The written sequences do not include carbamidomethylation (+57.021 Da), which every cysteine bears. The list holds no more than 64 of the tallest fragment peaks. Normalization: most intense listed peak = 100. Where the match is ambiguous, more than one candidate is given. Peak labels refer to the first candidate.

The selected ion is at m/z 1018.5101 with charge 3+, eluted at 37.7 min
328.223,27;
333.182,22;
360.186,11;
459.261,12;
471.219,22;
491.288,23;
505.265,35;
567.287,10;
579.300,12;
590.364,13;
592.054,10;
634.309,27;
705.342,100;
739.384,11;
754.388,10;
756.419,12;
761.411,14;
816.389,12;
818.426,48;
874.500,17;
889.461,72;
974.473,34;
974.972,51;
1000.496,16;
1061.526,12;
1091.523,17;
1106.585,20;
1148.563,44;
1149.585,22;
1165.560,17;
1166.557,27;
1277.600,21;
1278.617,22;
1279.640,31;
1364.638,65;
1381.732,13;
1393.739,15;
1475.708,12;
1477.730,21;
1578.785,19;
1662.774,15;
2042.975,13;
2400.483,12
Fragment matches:
y3 +DAK: 333.182
y5 +TA: 505.265
y6 +E: 634.309
y7 +A: 705.342
y8 +I: 818.426
y9 +A: 889.461
y11 +MQ: 1148.563
y12 +E: 1277.600
y13 +S: 1364.638
y14 +L: 1477.730
y16 +GQ: 1662.774
y19++ +PTS: 974.473
b3 +TIL: 328.223
b4 +Y: 491.288
b5 +V: 590.364
b7 +NG: 761.411
b8 +I: 874.500
b10 +MT: 1106.585
y10-NH3: 1000.496
y23-H2O++: 1166.557
int PTSGQ: 471.219
y19++ iso1: 974.972
Plausible peptides:
1. TILYVNGIMTPTSGQLSEMQAIAETADAK [confident]
Modified residues: none
Calculated monoisotopic mass: 3052.5097 Da
Precursor mass error: -0.4 ppm
Cleavages seen: 17 of 28
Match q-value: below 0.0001
Protein: DUF676 domain-containing protein (MXAN_6207, Q1CZ35)
Protein positions: 126-154
Organism: Myxococcus xanthus
Residues whose order the peaks leave open: T1-L3, N6-G7, M9-T10, P11-S13, G14-Q15, M19-Q20, T25-A26, D27-K29

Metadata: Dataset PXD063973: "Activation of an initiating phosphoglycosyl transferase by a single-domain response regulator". The sample is from Myxococcus xanthus DK 1622. Recorded for this sample: strain: DK1622 background; material: cells. The peptides come from proteins digested with trypsin. Acquisition details: instrument Orbitrap Exploris 480, fragmentation HCD.